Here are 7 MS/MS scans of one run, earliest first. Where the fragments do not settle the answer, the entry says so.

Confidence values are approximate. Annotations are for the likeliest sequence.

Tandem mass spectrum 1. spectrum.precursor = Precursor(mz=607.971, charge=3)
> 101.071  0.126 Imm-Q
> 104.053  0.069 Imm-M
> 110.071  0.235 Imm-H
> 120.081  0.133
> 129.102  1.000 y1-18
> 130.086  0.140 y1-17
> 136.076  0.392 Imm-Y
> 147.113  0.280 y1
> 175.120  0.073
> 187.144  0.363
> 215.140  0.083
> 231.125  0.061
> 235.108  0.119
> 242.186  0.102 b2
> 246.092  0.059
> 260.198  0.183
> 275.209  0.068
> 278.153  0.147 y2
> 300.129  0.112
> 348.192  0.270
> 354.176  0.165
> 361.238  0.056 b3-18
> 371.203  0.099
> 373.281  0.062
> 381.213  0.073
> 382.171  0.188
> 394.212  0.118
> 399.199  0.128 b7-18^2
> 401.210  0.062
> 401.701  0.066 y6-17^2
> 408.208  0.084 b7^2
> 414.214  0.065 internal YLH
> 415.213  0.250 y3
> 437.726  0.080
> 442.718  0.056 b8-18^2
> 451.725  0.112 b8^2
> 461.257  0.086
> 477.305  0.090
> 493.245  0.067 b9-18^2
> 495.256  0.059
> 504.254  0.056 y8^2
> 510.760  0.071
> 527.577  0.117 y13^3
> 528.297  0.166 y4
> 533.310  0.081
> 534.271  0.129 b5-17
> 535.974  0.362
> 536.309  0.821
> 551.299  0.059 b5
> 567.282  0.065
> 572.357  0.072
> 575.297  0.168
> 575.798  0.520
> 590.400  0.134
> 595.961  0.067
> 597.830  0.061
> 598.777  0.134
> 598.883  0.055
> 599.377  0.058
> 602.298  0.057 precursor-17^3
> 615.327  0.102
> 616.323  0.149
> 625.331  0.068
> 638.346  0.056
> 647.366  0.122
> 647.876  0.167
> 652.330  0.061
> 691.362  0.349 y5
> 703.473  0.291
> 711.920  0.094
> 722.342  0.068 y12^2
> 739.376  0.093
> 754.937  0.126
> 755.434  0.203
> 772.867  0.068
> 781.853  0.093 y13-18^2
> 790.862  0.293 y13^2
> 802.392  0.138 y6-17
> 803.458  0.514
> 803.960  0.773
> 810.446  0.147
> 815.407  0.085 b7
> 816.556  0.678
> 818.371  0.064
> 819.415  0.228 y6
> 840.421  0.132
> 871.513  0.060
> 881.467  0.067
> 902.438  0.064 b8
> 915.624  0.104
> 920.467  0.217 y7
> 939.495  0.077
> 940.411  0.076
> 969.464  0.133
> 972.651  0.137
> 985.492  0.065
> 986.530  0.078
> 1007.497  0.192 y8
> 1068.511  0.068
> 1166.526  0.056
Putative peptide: IKHN(+0.98)GTYSTQYLHMK (0.95)
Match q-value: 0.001
Order not shown by the fragments: I1-K2, N4-G5, T6-Y7

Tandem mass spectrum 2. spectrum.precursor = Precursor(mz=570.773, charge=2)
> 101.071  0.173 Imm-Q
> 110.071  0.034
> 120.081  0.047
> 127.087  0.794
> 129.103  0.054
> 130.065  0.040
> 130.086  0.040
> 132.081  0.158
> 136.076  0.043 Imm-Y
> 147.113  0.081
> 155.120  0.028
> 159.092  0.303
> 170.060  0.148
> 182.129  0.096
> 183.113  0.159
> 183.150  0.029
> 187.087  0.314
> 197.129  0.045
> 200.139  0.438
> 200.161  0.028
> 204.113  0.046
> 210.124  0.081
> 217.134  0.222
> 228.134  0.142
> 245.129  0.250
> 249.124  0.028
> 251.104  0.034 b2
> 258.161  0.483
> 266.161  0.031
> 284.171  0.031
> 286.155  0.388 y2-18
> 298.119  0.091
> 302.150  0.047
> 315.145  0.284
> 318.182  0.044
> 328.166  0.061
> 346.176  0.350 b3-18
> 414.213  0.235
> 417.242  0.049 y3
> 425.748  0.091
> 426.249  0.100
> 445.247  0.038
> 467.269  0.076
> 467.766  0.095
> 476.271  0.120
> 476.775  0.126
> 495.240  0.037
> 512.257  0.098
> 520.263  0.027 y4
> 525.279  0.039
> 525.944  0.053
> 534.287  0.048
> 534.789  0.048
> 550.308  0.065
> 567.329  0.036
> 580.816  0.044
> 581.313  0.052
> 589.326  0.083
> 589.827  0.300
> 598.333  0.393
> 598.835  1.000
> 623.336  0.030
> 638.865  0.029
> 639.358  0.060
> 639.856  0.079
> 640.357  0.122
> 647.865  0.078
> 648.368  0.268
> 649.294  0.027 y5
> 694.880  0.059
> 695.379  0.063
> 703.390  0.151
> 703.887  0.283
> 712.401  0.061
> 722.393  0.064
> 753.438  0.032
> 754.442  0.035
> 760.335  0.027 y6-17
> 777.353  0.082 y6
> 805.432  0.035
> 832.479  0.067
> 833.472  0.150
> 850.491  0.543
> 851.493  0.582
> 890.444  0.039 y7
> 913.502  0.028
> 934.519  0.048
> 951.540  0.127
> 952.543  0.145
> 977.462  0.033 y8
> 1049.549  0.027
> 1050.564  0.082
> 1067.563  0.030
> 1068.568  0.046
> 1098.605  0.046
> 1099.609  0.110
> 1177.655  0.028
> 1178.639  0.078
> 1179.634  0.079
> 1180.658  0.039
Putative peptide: YSIQECIER (0.70) / other (0.30)

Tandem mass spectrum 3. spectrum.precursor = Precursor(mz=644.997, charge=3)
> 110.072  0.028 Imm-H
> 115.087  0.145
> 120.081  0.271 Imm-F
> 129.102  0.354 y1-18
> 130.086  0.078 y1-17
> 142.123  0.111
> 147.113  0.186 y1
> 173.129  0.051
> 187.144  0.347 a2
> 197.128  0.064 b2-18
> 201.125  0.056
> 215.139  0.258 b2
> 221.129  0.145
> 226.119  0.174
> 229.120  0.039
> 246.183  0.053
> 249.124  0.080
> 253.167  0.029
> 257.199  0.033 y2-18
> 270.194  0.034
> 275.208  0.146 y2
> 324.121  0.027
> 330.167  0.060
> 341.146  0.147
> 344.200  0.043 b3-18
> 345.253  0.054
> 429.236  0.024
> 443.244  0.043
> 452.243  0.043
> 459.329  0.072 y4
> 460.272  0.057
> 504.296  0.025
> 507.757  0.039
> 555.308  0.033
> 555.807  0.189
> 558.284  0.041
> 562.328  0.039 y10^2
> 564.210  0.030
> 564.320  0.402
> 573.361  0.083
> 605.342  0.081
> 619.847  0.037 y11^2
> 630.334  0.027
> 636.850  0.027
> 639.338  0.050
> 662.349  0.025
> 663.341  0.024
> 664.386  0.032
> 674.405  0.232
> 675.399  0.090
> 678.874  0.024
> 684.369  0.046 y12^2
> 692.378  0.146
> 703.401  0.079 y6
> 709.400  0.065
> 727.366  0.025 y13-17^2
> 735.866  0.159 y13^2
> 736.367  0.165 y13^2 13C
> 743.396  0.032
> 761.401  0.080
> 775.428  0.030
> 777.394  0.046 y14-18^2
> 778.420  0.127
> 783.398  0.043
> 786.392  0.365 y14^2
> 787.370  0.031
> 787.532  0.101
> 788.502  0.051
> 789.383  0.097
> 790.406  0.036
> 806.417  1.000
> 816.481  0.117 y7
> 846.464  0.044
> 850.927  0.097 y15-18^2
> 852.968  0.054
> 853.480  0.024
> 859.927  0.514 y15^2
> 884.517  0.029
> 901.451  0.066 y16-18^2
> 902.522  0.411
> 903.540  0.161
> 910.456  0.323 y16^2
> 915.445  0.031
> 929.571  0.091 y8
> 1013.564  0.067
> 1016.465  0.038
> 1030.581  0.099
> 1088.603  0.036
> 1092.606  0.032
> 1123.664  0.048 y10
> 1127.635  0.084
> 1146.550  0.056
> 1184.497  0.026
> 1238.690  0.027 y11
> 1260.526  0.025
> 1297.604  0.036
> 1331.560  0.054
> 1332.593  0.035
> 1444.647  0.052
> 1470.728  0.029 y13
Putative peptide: ITFTCEDGHLIEDAIKK (0.90)

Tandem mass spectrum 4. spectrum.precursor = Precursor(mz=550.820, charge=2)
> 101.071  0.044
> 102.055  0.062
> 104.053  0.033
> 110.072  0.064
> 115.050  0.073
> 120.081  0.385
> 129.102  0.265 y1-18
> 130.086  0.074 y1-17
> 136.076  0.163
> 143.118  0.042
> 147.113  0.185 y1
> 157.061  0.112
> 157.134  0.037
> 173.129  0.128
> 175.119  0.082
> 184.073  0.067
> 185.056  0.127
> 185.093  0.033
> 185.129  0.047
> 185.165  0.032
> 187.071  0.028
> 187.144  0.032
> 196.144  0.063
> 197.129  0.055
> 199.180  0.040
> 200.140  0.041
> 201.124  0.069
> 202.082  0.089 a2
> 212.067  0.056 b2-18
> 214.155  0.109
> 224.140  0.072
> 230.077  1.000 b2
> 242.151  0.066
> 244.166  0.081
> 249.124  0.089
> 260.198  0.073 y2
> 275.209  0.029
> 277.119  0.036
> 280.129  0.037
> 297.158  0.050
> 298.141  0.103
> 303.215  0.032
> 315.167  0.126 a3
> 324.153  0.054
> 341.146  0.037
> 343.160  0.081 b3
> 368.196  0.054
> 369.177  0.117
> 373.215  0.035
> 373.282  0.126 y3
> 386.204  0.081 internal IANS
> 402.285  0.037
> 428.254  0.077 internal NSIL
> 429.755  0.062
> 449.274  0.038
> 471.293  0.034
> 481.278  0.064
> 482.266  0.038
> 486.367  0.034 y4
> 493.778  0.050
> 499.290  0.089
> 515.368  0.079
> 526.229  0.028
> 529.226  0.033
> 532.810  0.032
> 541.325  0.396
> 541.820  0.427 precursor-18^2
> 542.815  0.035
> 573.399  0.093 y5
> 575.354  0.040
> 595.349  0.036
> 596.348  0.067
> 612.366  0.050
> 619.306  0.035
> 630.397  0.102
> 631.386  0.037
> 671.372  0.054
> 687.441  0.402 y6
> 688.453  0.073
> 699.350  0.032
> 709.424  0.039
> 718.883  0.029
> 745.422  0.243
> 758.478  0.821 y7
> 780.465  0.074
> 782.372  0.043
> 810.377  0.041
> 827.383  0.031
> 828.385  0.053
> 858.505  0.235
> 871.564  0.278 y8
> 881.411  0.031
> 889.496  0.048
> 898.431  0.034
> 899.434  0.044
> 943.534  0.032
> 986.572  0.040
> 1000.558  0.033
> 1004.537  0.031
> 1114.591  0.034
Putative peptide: NN(+0.98)IANSILIK (0.75) / N(+0.98)NIANSILIK (0.20)
These differ only in where the modification sits.

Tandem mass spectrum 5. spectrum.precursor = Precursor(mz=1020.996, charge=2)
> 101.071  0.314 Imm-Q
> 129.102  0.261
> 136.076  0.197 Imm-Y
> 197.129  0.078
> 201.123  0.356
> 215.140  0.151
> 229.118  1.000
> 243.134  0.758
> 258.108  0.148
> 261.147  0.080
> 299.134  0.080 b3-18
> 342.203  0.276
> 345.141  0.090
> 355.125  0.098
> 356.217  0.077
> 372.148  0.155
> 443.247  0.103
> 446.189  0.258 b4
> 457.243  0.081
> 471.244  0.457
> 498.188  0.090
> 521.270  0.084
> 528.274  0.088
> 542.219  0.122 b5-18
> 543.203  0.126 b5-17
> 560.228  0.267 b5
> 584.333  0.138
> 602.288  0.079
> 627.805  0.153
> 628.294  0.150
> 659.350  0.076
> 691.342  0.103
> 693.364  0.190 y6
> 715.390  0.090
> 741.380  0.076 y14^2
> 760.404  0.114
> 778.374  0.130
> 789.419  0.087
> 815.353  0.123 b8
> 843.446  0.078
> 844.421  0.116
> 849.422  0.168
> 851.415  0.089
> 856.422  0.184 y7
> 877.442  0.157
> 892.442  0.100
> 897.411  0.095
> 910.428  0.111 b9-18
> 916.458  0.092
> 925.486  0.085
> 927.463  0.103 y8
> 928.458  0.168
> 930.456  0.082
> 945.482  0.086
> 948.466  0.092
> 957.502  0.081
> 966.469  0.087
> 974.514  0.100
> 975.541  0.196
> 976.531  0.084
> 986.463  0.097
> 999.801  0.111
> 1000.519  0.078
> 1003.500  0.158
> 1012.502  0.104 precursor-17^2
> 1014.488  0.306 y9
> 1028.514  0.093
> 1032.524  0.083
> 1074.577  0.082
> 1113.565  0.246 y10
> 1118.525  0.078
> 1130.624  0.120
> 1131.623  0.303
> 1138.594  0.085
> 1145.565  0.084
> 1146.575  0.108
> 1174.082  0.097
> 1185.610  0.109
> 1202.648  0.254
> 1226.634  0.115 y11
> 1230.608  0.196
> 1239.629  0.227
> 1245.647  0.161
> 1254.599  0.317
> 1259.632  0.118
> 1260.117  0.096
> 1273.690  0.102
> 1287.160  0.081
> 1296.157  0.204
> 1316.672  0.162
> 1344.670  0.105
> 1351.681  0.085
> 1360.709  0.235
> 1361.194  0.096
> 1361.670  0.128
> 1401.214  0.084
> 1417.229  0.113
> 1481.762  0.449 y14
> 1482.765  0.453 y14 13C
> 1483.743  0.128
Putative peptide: TSQENPGTIVSAYKDNVAF (0.90)
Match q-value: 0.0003
Order not shown by the fragments: T1-E4, P6-T8, K14-F19

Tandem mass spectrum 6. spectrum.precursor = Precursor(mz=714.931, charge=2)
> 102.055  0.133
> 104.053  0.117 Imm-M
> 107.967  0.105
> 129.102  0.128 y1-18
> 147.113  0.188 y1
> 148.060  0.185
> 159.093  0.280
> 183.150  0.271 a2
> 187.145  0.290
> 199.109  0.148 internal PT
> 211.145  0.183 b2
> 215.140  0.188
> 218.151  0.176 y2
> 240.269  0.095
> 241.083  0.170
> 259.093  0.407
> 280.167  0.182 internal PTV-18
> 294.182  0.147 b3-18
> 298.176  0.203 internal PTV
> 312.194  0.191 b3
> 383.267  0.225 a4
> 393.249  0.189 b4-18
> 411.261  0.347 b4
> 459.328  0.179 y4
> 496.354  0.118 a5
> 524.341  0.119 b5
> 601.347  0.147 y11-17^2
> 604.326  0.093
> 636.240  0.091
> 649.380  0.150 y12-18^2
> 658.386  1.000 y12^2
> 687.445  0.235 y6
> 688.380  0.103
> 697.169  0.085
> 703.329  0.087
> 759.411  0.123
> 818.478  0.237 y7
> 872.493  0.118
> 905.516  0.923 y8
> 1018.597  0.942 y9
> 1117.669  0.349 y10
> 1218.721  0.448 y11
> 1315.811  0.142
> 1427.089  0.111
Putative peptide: LPTVISMLDKLAK (0.99)
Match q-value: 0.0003
Order not shown by the fragments: L8-D9, K10-L11

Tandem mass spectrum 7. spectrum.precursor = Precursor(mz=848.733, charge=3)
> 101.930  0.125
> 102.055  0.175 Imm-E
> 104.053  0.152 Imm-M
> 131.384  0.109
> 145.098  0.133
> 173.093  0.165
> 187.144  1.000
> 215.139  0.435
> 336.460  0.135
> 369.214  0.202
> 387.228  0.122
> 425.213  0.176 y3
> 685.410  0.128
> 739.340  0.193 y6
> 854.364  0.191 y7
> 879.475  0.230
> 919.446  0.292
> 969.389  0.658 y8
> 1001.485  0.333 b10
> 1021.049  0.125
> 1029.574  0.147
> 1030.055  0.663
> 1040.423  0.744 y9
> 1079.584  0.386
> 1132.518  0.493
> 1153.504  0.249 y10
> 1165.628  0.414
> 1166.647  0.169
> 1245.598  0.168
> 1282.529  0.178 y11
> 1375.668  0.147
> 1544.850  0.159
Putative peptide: VGVASEIETDM(+15.99)LELADDANEYSR selected as M+1 (0.90)
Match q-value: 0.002
Order not shown by the fragments: V1-D10, M11-L12, A18-E20, Y21-R23

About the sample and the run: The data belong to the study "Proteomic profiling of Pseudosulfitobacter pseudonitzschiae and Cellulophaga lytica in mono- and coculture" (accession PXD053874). The study's record names Cellulophaga lytica and Pseudosulfitobacter pseudonitzschiae. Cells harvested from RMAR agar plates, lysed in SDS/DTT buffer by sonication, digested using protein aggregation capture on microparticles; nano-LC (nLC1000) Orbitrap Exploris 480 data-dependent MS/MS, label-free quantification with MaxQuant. Experimental condition: material: cells from agar colonies; medium: RMAR agar (1.2% agar). The peptides come from proteins digested with trypsin. Measured on Orbitrap Exploris 480 (HCD).